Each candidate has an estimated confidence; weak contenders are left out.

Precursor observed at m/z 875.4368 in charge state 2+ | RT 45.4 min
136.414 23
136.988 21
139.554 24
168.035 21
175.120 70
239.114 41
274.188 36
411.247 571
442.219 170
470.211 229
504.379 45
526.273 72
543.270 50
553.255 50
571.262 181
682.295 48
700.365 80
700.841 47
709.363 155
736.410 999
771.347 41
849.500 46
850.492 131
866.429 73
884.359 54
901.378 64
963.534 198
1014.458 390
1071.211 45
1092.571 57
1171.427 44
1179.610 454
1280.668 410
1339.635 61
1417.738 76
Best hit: FGQHTSENIPIDHVR [50%] / FGQHTSENIPLDHVR [50%]
I/L variants: identical fragment masses.
Measured neutral mass: 1748.859 Da
Peak labels, taking the likeliest candidate:
m/z 175.12: y1
m/z 274.19: y2
m/z 411.25: y3
m/z 526.27: y4
m/z 736.41: y6
m/z 849.50: y7
m/z 963.53: y8
m/z 1092.57: y9
m/z 1179.61: y10
m/z 1280.67: y11
m/z 1417.74: y12
m/z 709.36: y12^2
m/z 470.21: b4
m/z 571.26: b5
m/z 901.38: b8
m/z 1014.46: b9
m/z 1339.64: b12
m/z 700.37: y12-H2O^2
m/z 700.84: y12-NH3^2
m/z 553.26: b5-H2O
m/z 884.36: b8-NH3
m/z 442.22: a4
m/z 543.27: a5
m/z 866.43: prec-H2O^2
m/z 239.11: HT internal

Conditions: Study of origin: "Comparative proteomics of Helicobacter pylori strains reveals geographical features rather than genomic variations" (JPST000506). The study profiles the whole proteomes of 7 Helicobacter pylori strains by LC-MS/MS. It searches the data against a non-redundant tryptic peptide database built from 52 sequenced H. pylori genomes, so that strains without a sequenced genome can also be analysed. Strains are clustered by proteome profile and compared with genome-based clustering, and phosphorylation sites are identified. Recorded for this sample: organism: Helicobacter pylori. The digest was prepared with trypsin.